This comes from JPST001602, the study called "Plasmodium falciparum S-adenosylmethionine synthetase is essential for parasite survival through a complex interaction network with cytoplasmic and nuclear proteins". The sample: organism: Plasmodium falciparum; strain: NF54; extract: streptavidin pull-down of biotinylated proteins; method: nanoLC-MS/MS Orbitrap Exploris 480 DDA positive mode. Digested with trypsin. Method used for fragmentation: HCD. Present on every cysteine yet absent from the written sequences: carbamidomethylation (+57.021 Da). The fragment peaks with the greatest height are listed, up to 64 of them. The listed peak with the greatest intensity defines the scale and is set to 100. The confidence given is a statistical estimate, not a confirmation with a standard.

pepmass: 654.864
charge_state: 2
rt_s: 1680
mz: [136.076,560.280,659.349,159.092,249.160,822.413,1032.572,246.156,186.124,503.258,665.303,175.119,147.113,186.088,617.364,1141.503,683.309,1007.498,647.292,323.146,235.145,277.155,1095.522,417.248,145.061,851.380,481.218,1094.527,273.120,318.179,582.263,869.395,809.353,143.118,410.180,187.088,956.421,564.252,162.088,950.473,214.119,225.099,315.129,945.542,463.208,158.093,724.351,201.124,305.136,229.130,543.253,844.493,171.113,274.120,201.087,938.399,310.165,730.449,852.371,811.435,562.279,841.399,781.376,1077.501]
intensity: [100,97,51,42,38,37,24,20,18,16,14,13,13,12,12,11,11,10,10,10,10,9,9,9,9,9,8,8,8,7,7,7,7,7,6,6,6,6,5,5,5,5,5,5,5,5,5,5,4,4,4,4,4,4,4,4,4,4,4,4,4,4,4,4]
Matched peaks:
  147.113 y1 +K
  318.179 y3 +GN
  417.248 y4 +V
  617.364 y6 +SI
  730.449 y7 +I
  844.493 y8 +N
  945.542 y9 +T
  1032.572 y10 +S
  277.155 b2 +YL
  249.160 a2
  136.076 imm Y
ID: YLSTNISIVGNK (very high, 99%)
Monoisotopic mass: 1307.7085 Da | Intensity explained: 28% | Bond coverage: 8 of 11 | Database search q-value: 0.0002
Looks chimeric with: NAHSATTWSGQYVGGAEAR/3 at m/z 654.98, with y1 175.119, b2 186.088, y2 246.156, b3 323.146, b4 410.180, b5 481.218, y5 503.258, y6 560.280, b6 582.263, y7 659.349, y8 822.413, b8 869.395, y9 950.473, b9 956.421, y10 1007.498, y11 1094.527, b11 1141.503